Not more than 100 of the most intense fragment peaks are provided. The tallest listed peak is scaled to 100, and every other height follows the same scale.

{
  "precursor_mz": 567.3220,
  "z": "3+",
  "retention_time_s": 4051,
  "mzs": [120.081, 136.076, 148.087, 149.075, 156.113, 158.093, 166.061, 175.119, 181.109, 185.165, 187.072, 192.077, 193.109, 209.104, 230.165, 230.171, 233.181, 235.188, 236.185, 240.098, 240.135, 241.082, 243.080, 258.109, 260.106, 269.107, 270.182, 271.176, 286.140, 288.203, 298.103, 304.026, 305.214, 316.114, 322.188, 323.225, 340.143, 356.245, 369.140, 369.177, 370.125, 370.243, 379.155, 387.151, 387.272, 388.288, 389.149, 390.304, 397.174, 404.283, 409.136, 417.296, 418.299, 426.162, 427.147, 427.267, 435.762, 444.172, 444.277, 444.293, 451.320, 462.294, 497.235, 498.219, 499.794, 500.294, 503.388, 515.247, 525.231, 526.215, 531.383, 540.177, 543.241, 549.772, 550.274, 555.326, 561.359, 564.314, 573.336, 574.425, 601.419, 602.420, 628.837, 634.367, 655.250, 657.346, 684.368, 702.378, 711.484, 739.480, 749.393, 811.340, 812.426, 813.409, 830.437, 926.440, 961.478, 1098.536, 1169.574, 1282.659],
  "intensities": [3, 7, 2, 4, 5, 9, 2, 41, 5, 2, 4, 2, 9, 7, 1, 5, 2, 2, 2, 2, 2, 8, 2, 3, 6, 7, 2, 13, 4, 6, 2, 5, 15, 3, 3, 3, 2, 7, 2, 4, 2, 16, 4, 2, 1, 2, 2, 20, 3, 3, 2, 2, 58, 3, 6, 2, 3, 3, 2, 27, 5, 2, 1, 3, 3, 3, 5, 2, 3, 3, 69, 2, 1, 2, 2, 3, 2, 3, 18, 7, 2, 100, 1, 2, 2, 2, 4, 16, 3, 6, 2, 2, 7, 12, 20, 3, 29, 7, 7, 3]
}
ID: [+304.2071]-LLAHMQEEGVIR (secure)
Share of listed intensity explained: 81% | Source protein: Phosphoenolpyruvate carboxykinase, cytosolic [GTP] (Pck1, P07379) | Location: 56-67 | Organism: Rattus norvegicus | Residues whose order the peaks leave open: none
Peak assignments: 158.093 is y(1)-NH3, 175.119 is y(1), 181.109 is AH-CO internal, 187.072 is EG internal, 209.104 is AH internal, 240.098 is QE-H2O internal, 258.109 is QE internal, 260.106 is MQ internal, 269.107 is HM internal, 270.182 is GVI internal, 271.176 is y(2)-NH3, 286.140 is EGV internal, 288.203 is y(2), 298.103 is EEG-H2O internal, 305.214 is whole tag, 316.114 is EEG internal, 322.188 is LAH internal, 340.143 is AHM internal, 369.140 is QEE-H2O internal, 370.243 is b(4)²⁺, 387.151 is QEE internal, 387.272 is y(3), 389.149 is MQE internal, 390.304 is a(1), 418.299 is b(1), 427.267 is y(4)-NH3, 435.762 is b(5)²⁺, 444.172 is QEEG internal, 444.293 is y(4), 499.794 is b(6)²⁺, 500.294 is b(6)²⁺ iso1, 503.388 is a(2), 531.383 is b(2), 549.772 is y(9)²⁺, 550.274 is y(9)²⁺ iso1, 555.326 is y(5)-H2O, 564.314 is b(7)²⁺, 573.336 is y(5), 574.425 is a(3), 602.420 is b(3), 628.837 is b(8)²⁺, 657.346 is b(9)²⁺, 684.368 is y(6)-H2O, 702.378 is y(6), 711.484 is a(4), 739.480 is b(4), 812.426 is y(7)-H2O, 813.409 is y(7)-NH3, 830.437 is y(7), 961.478 is y(8), 1098.536 is y(9), 1169.574 is y(10), 1282.659 is y(11)

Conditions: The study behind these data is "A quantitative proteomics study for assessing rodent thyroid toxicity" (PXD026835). The origin of the sample is Rattus norvegicus. Experimental condition: strain: Wistar (RjHan:WI), male; material: liver; fraction: 1. Peptides were generated by digestion with trypsin. Acquired on Q Exactive HF with HCD.